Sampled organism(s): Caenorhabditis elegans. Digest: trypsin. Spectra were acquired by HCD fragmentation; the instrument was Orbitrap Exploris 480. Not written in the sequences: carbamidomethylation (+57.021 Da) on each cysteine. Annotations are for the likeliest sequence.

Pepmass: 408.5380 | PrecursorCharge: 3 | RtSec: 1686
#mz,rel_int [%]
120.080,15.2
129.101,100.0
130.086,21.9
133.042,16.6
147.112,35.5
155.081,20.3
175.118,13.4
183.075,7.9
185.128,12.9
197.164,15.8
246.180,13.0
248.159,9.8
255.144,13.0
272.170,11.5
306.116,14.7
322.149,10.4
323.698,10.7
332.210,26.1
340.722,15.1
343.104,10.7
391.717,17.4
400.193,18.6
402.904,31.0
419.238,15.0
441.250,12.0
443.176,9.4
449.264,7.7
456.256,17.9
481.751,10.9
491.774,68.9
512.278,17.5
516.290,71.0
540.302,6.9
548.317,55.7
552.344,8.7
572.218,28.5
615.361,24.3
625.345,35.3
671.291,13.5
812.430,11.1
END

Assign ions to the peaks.
y1+ +K 147.11, y2+ +T 248.16, y6++ 391.72, y7++ +V 441.25, b2+ +(pyro)-QA 183.08, b3+ +C 343.10, y1-H2O+ 129.10, y1-NH3+ 130.09, a2+ 155.08, imm F 120.08, imm C(cam) 133.04

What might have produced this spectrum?
- (pyro)-QACVHFHITK: confident

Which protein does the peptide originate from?
Transcription termination factor 2 (CELE_T23H2.3, P91494), residues 746 to 755.